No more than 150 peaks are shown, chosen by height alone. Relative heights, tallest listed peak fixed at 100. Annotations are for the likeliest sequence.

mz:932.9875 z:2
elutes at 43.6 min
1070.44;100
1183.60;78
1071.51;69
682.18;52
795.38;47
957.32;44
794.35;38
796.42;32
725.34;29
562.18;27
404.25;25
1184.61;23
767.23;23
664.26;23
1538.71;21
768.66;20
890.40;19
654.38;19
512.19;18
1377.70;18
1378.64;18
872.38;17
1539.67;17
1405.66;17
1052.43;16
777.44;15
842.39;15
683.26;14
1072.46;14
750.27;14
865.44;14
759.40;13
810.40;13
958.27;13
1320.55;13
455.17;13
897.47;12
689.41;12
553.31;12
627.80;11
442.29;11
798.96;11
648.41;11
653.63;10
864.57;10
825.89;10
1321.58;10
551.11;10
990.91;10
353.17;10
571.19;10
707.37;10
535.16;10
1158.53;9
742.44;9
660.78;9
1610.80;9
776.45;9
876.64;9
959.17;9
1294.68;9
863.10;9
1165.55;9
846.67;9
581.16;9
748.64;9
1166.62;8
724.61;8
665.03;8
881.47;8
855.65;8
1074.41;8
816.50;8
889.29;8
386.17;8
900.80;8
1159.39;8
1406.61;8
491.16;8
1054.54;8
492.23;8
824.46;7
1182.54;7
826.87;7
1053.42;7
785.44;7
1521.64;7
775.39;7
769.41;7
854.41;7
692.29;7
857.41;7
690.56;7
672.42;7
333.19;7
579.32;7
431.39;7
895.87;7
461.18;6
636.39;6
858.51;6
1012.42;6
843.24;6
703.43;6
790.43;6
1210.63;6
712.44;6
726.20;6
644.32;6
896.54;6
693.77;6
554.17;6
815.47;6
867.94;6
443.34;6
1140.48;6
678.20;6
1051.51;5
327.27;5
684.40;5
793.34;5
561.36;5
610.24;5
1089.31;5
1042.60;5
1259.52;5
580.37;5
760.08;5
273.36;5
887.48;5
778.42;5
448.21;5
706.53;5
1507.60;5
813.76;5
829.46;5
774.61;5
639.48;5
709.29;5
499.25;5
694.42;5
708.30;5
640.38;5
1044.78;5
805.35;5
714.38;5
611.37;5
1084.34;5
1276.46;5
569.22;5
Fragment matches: 327.27 -> y3; 442.29 -> y4; 571.19 -> y5; 660.78 -> y11²⁺; 664.26 -> b7-H2O; 682.18 -> b7; 683.26 -> b7 iso1; 689.41 -> y12²⁺ or y6-H2O; 707.37 -> y6; 708.30 -> y6 iso1; 794.35 -> y7; 795.38 -> b8; 825.89 -> y15²⁺; 876.64 -> y16²⁺; 890.40 -> b9-H2O; 957.32 -> y8; 958.27 -> y8 iso1; 1070.44 -> y9; 1140.48 -> b11-H2O; 1158.53 -> b11; 1159.39 -> b11 iso1; 1165.55 -> y10-H2O; 1183.60 -> y10; 1184.61 -> y10 iso1; 1294.68 -> b12; 1320.55 -> y11; 1321.58 -> y11 iso1; 1377.70 -> y12; 1378.64 -> y12 iso1; 1405.66 -> b13-H2O; 1521.64 -> b14-NH3; 1538.71 -> b14; 1539.67 -> b14 iso1
Putative peptide: ITDSAGHILYSK[+8.0142]EDATK[+8.0142] (secure)
Modified residues: a heavy SILAC label on K12 and a heavy SILAC label on K17
Chemical formula: C68[13C]12H129N17[15N]4O29
Theoretical neutral mass: 1863.9549 Da
Intensity explained: 39%
Protein: Transmembrane emp24 domain-containing protein 10 (TMED10, P49755)
Residues: 76-92
Neutral mass: 1863.960 Da
Residues whose order the peaks leave open: D3-A5, A15-K17

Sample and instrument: Source species: Homo sapiens. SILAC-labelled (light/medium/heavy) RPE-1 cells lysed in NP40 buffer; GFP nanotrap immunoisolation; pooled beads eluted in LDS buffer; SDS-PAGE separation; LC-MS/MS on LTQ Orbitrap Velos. Experimental condition: strain: RPE-1; material: cell lysate; extract: GFP nanotrap immunoprecipitation; silac channels: GFP (light), GFP-SNX3 (medium), GFP-SNX12 (heavy). Proteins were cut into peptides with trypsin. The fragmentation method was CID, and the measurements were made on LTQ Orbitrap Velos. Low-resolution MS/MS; allow 0.5 m/z on fragment masses.